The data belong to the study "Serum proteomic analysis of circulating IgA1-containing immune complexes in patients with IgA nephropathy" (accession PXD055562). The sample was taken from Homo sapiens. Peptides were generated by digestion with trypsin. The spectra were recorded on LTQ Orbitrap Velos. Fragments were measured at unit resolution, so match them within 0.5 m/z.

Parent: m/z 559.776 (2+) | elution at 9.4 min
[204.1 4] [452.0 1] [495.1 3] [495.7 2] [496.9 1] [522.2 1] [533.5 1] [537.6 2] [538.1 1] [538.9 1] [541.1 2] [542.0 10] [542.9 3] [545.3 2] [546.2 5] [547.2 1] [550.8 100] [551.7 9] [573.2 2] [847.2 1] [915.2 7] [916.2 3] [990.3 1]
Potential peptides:
#1 ESLQDRGEGK [moderate]
Interpreted peaks:
[204.1 4] [y2] [452.0 1] [?] [495.1 3] [y9^2] [495.7 2] [?] [496.9 1] [?] [522.2 1] [?] [533.5 1] [?] [537.6 2] [?] [538.1 1] [?] [538.9 1] [?] [541.1 2] [?] [542.0 10] [?] [542.9 3] [?] [545.3 2] [?] [546.2 5] [y5] [547.2 1] [y5 isotope] [550.8 100] [precursor-H2O^2] [551.7 9] [?] [573.2 2] [b5] [847.2 1] [?] [915.2 7] [b8] [916.2 3] [b8 isotope] [990.3 1] [?]